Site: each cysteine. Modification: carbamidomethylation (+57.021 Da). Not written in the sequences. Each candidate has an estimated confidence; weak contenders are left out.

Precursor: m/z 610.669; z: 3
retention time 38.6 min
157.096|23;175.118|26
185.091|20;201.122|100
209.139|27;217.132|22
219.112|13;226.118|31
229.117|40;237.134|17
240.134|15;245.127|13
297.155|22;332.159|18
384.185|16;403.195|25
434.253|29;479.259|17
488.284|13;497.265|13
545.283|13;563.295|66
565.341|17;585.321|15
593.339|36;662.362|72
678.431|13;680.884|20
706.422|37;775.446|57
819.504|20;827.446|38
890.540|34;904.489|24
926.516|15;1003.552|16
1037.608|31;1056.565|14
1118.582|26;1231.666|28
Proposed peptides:
* DLIEKLDVELVEMKR	0.99
Theoretical neutral mass: 1828.9968 Da
Matched intensity: 50%
Bonds covered: 10 of 14
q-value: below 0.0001
Source protein: Cysteine-rich domain-containing protein (Fjoh_4582, A5FB44)
Location: 168-182
Precursor neutral mass: 1828.985 Da
Matched peaks: 175.118 -> y1, 201.122 -> a2, 229.117 -> b2, 434.253 -> y3, 545.283 -> y4-H2O, 563.295 -> y4, 662.362 -> y5, 775.446 -> y6, 827.446 -> b7, 904.489 -> y7, 926.516 -> b8, 1003.552 -> y8, 1118.582 -> y9, 1231.666 -> y10

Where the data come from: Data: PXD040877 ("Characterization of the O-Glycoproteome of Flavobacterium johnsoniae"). The biological source of the sample is Flavobacterium johnsoniae UW101. Conditions of this sample: strain: UW101; material: soluble fraction; extract: SDS-PAGE gel bands, trypsin digest. Peptides were produced with trypsin as the protease. Mass spectrometer: Orbitrap Fusion Lumos.